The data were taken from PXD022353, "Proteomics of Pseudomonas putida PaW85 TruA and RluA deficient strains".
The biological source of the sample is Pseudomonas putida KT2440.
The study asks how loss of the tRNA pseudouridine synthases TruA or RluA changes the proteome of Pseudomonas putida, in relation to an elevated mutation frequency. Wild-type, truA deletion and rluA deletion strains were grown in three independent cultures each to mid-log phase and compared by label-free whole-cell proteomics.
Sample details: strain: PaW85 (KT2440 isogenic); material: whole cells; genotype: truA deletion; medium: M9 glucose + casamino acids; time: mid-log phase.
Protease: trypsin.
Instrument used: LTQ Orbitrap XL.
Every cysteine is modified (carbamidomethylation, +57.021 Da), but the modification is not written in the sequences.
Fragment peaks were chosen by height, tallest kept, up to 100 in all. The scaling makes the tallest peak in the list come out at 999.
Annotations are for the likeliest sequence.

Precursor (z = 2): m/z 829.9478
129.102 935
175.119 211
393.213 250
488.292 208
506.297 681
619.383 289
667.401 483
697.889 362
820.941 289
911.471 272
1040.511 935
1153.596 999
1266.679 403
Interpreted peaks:
175.119	y1
393.213	b3
488.292	b4-H2O
506.297	b4
619.383	b5
667.401	y6
697.889	y12++
820.941	precursor-H2O++
911.471	y8
1040.511	y9
1153.596	y10
1266.679	y11
ID: YTKLIEEDGGKIHR
How sure: very strong
Mods: none | Chemical formula: C73H119N21O23 | Calculated monoisotopic mass: 1657.8788 Da | Error: +1.4 ppm | Cleavages seen: 7 of 13 | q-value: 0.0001 | Source protein: Small ribosomal subunit protein bS6 (rpsF, Q88DE8) | Species: Pseudomonas putida | Residues whose order the peaks leave open: Y1-T2, E7-D8, G9-H13